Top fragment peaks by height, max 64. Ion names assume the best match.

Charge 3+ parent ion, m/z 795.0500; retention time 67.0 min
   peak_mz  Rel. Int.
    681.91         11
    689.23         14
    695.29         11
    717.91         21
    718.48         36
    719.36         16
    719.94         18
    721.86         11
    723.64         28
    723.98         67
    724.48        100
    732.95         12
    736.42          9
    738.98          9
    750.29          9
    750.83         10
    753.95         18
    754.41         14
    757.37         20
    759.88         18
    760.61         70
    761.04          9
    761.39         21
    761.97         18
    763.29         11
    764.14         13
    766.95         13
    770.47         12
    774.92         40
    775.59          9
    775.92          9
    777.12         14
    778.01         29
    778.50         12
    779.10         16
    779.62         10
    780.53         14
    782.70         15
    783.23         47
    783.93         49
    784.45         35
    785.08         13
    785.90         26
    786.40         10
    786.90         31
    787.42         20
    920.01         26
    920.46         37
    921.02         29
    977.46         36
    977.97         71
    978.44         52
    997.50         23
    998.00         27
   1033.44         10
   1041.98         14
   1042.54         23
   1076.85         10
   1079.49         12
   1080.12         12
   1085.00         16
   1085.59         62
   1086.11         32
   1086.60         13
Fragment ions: 977.97 y17(2+), 920.01 y16(2+), 1085.00 y19(2+), 754.41 b14(2+), 1033.44 b10
Candidate sequences: {"DVSQDGNFGLDIFVC[+57.0215]GDQIRK": "90%"}
Mods: carbamidomethylation on C15
Elemental formula: C102H159N29O35S
Calculated monoisotopic mass: 2382.1274 Da
Precursor mass error: +0.3 ppm

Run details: The sample was taken from Arabidopsis thaliana. Seedlings grown 12 days on Cu-sufficient or Cu-deficient plates; TST-AGO1 complexes purified on Strep-Tactin XT; short SDS-PAGE, in-gel trypsin digestion, C18 desalting; nanoLC C18 60 min gradient, Orbitrap Fusion positive DDA Top50 with CID ion-trap MS/MS. Recorded for this sample: strain: Col-0; material: seedlings; time: 12 days growth; extract: Strep-Tactin affinity purification of TST-AGO1 complexes. The proteins were cleaved with trypsin. Fragmentation: CID; instrument: Orbitrap Fusion. MS2 resolution: low (0.5 m/z tolerance).